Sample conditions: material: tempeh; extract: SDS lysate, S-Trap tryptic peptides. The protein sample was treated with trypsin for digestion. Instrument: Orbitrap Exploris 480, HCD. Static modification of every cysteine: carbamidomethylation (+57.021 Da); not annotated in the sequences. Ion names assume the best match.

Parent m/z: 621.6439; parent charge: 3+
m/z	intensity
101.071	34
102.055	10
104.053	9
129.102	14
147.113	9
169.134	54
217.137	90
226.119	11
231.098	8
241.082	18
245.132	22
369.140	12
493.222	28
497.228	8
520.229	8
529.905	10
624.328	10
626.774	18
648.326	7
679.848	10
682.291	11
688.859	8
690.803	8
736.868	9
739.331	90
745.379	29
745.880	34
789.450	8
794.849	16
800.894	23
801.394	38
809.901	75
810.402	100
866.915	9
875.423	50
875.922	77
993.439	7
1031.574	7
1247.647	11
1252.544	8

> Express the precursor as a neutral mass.
1861.910 Da. Working: subtract the proton mass 1.00728 from the m/z, then multiply by 3.

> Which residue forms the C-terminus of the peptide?
That is lysine (K).

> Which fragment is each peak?
y1: 147.113
y6: 789.450
y8: 1031.574
y10: 1247.647
y10 2+: 624.328
y12 2+: 745.379
y13 2+: 809.901
y14 2+: 875.423
b2: 245.132
y1-H2O: 129.102
y11-NH3 2+: 679.848
y12-NH3 2+: 736.868
y13-H2O 2+: 800.894
y13-NH3 2+: 801.394
y14-NH3 2+: 866.915
a2: 217.137
imm. Q: 101.071
imm. E: 102.055
imm. M: 104.053
y12 2+ isotope: 745.880
y13 2+ isotope: 810.402
y14 2+ isotope: 875.922

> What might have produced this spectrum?
1. IMENQSEELEEKQKK (confidence 99%)